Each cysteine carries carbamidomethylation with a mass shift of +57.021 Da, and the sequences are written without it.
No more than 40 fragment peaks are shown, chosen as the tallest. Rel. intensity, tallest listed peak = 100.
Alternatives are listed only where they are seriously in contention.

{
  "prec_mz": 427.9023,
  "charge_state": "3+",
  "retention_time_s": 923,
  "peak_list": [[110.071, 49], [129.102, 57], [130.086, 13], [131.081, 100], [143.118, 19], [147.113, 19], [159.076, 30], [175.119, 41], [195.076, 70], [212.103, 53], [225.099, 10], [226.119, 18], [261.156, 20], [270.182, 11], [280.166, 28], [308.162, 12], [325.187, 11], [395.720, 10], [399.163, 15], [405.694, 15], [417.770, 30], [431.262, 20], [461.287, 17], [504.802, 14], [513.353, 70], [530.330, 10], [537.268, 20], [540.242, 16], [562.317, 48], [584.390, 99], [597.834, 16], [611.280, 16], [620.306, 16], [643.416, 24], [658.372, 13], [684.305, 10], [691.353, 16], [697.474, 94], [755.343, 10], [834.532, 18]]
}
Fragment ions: y1 = 175.119, y4 = 513.353, y5 = 584.390, y6 = 697.474, y7 = 834.532, y7++ = 417.770, y8++ = 461.287, y9++ = 504.802, y10++ = 562.317, y11++ = 597.834, b2 = 159.076, a2 = 131.081, int. SH = 225.099, imm H = 110.071
Proposed sequence: SADSSHLAPLKR - 99%
Formula: C54H92N18O18; Monoisotopic mass: 1280.6837 Da; Cleavages seen: 9 of 11; Protein: PLU-1 family protein (TGME49_253750, S8F7G4); Protein's organism: Toxoplasma gondii

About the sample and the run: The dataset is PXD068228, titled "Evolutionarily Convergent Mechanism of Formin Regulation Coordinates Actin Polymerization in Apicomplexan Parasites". Sampled organism(s): Toxoplasma gondii ME49. Experimental condition: strain: ME49; extract: in-gel tryptic digest. The peptides come from proteins digested with trypsin. Spectra from Orbitrap Eclipse.